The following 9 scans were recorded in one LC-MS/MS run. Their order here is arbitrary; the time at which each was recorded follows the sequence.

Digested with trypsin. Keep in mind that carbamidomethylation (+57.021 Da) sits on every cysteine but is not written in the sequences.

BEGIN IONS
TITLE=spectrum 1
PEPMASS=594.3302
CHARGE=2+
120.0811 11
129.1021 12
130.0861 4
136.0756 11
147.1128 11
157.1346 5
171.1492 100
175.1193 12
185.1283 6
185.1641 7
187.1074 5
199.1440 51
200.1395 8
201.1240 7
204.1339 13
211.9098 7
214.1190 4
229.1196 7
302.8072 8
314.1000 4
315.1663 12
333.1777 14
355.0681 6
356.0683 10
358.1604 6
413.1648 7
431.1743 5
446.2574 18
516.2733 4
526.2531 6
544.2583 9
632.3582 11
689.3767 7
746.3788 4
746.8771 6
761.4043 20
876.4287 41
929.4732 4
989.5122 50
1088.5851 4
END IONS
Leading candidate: VVIDESVIEGK (very high, 99%)
Labelled peaks:
mz,ion
129.1021,y1-H2O
130.0861,y1-NH3
147.1128,y1
171.1492,a2
187.1074,y2-NH3
199.1440,b2
201.1240,int(ID-CO)
204.1339,y2
229.1196,int(ID)
315.1663,y3-H2O
333.1777,y3
358.1604,int(IDE)
431.1743,int(DESV)
446.2574,y4
632.3582,y6
761.4043,y7
876.4287,y8
989.5122,y9
1088.5851,y10
Elution time: 46.8 minutes

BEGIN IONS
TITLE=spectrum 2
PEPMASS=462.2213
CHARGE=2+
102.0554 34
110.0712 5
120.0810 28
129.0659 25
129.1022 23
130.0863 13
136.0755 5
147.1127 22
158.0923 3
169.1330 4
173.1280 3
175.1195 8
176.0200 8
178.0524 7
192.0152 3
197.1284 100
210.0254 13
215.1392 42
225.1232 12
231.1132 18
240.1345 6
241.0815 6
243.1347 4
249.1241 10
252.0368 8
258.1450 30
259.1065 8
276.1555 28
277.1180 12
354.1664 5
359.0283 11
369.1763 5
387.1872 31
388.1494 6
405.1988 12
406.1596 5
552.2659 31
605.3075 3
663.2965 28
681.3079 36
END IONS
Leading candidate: EIEFEEK (very high, 99%)
Labelled peaks:
mz,ion
102.0554,a1
120.0810,imm F
129.1022,y1-H2O
130.0863,y1-NH3
147.1127,y1
215.1392,a2
225.1232,b2-H2O
243.1347,b2
249.1241,int(EF-CO)
258.1450,y2-H2O
259.1065,int(EF-H2O)
276.1555,y2
277.1180,int(EF)
354.1664,b3-H2O
387.1872,y3-H2O
388.1494,int(EFE-H2O)
405.1988,y3
406.1596,int(EFE)
552.2659,y4
663.2965,y5-H2O
681.3079,y5
Elution time: 34.2 minutes

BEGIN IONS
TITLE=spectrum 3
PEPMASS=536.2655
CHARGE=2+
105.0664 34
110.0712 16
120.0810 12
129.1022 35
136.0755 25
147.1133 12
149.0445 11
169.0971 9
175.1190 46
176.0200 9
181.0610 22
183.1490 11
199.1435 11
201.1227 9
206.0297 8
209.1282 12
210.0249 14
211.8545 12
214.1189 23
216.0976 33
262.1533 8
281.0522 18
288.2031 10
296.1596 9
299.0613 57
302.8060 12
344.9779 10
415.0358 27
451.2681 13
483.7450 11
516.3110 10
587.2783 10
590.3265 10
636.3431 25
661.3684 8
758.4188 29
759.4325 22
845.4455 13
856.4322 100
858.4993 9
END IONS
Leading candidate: SQGYNAYIR (very high, 99%)
Labelled peaks:
mz,ion
136.0755,imm Y
175.1190,y1
216.0976,b2
288.2031,y2
451.2681,y3
636.3431,y5
856.4322,y7
Elution time: 35.0 minutes

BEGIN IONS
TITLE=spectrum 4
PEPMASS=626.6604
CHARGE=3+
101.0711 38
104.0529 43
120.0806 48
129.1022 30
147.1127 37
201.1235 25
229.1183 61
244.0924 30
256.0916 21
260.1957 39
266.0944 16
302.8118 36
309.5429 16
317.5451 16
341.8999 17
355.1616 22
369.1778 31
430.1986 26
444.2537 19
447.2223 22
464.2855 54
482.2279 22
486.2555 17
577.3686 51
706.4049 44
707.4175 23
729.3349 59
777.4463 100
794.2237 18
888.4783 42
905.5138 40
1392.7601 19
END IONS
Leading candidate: LDAGIQDM[Oxidation]LQAELGFLK (very high, 99%)
Labelled peaks:
mz,ion
101.0711,imm Q
104.0529,imm M
120.0806,imm F
129.1022,y1-H2O
147.1127,y1
201.1235,a2
229.1183,b2
244.0924,int(QD)
260.1957,y2
444.2537,y8-H2O++
447.2223,int(ELGF)
464.2855,y4
577.3686,y5
706.4049,y6
777.4463,y7
888.4783,y8-NH3
905.5138,y8
Elution time: 76.1 minutes

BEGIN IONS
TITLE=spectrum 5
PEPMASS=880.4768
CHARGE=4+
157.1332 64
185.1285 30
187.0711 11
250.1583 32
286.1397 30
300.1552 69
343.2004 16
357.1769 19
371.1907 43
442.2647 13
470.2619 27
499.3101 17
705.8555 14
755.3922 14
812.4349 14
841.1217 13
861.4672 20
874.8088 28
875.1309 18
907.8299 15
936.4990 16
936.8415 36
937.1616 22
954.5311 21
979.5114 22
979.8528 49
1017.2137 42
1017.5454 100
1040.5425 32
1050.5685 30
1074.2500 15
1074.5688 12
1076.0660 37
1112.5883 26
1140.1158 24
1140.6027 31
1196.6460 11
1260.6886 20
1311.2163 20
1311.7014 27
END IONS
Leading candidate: ALDAVIESVTGALKAGDSVVLVGFGTFSVTDRPAR (very high, 99%)
Labelled peaks:
mz,ion
157.1332,a2
185.1285,b2
187.0711,int(DA)
250.1583,y4++
286.1397,int(DAV)
300.1552,b3
371.1907,b4
442.2647,a5
470.2619,b5
499.3101,y4
705.8555,y13++
755.3922,y14++
861.4672,y16++
936.4990,y28+++
936.8415,y28+++ isotope
954.5311,y18++
979.5114,y29+++
979.8528,y29+++ isotope
1017.2137,y30+++
1017.5454,y30+++ isotope
1040.5425,y20++
1076.0660,y21++
1140.1158,y22++
1196.6460,y23++
1260.6886,y25++
1311.2163,y26++
Elution time: 79.6 minutes

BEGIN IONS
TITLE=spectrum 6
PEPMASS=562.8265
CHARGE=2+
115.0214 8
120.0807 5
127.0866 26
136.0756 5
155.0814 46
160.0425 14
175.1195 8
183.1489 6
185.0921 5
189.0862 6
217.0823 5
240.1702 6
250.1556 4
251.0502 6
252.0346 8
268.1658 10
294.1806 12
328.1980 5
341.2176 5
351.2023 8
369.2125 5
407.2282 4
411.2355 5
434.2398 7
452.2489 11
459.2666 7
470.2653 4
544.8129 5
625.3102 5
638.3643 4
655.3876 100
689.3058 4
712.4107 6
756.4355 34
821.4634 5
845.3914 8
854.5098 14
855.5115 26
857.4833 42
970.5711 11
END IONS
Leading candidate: GPLTTPVGGGIR (very high, 99%)
Labelled peaks:
mz,ion
127.0866,a2
155.0814,b2
175.1195,y1
240.1702,a3
250.1556,b3-H2O
268.1658,b3
328.1980,y7++
341.2176,a4
351.2023,b4-H2O
369.2125,b4
452.2489,b5-H2O
459.2666,y5
470.2653,b5
638.3643,y7-NH3
655.3876,y7
756.4355,y8
857.4833,y9
970.5711,y10
Elution time: 40.8 minutes

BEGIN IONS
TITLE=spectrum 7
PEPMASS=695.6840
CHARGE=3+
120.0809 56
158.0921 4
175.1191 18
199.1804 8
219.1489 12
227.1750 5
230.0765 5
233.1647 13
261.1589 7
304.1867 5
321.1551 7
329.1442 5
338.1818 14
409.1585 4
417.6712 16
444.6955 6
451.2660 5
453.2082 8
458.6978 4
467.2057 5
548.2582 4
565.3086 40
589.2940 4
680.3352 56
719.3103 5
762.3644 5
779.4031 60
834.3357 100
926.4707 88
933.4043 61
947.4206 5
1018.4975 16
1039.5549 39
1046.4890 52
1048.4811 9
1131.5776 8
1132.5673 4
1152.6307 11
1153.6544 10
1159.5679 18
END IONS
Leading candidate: FRDEGNDVLLFVDNIYR (very high, 99%)
Labelled peaks:
mz,ion
120.0809,imm F
158.0921,y1-NH3
175.1191,y1
199.1804,int(LL-CO)
227.1750,int(LL)
230.0765,int(ND)
233.1647,int(LF-CO)
261.1589,int(LF)
321.1551,y2-NH3
329.1442,int(NDV)
338.1818,y2
409.1585,b7-NH3++
417.6712,b7++
451.2660,y3
467.2057,b8++
565.3086,y4
680.3352,y5
719.3103,b6
779.4031,y6
834.3357,b7
926.4707,y7
933.4043,b8
1018.4975,a9
1039.5549,y8
1046.4890,b9
1131.5776,a10
1152.6307,y9
1159.5679,b10
Elution time: 70.5 minutes

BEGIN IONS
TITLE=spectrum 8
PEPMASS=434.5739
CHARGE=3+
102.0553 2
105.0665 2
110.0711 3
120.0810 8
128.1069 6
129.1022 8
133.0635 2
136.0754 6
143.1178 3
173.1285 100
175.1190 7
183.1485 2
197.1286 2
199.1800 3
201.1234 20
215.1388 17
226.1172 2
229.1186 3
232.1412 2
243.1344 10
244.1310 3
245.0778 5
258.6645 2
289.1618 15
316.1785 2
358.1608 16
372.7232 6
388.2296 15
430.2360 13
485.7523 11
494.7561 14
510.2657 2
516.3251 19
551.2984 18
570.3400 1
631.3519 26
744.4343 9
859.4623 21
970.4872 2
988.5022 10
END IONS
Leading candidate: SIIEDIDKVGGR (very high, 99%)
Labelled peaks:
mz,ion
102.0553,imm E
173.1285,a2
175.1190,y1
201.1234,b2
215.1388,int(IE-CO)
229.1186,int(DI)
232.1412,y2
243.1344,int(IE)
244.1310,int(DK)
245.0778,int(ED)
258.6645,y5++
289.1618,y3
316.1785,y6++
358.1608,int(IED)
372.7232,y7++
388.2296,y4
430.2360,y8++
485.7523,y9-H2O++
494.7561,y9++
516.3251,y5
551.2984,y10++
631.3519,y6
744.4343,y7
859.4623,y8
970.4872,y9-H2O
988.5022,y9
Elution time: 51.2 minutes

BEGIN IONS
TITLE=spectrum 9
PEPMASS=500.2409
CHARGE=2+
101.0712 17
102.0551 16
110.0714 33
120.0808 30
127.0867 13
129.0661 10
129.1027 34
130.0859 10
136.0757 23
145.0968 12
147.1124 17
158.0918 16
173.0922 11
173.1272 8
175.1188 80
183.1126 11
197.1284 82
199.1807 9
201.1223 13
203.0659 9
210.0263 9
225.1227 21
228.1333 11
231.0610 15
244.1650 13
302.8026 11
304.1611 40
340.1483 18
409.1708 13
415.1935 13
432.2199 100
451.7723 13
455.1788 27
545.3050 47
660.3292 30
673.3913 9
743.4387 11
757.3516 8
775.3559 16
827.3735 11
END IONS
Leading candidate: [Gln->pyro-Glu]-QLDDIQER (very high, 99%)
Labelled peaks:
mz,ion
101.0712,imm Q
102.0551,imm E
158.0918,y1-NH3
175.1188,y1
197.1284,a2
203.0659,int(DD-CO)
225.1227,b2
231.0610,int(DD)
304.1611,y2
340.1483,b3
415.1935,y3-NH3
432.2199,y3
455.1788,b4
545.3050,y4
660.3292,y5
757.3516,y6-H2O
775.3559,y6
Elution time: 42.5 minutes